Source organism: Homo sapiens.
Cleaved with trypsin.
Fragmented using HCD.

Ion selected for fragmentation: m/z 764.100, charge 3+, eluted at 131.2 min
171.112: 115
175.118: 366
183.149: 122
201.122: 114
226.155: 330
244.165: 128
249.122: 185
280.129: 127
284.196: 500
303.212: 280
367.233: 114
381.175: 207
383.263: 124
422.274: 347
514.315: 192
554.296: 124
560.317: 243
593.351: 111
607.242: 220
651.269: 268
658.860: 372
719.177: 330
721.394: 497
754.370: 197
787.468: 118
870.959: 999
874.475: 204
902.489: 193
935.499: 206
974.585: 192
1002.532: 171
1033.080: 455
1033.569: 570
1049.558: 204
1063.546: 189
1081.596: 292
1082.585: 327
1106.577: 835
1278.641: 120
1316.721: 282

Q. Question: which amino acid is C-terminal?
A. R = arginine.

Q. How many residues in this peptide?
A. 20 residues long.

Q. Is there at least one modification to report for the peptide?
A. The answer is no.

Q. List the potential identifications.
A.
#1 KPPVKPPTEPIGFDLEIEKR | secure

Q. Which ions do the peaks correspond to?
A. y1 at 175.118, y2 at 303.212, y6 at 787.468, y7 at 902.489, y8 at 1049.558, y9 at 1106.577, y11 at 1316.721, y11(2+) at 658.860, y15(2+) at 870.959, y18(2+) at 1033.080, y19(2+) at 1081.596, y19(3+) at 721.394, b2 at 226.155, b4 at 422.274, internal IG at 171.112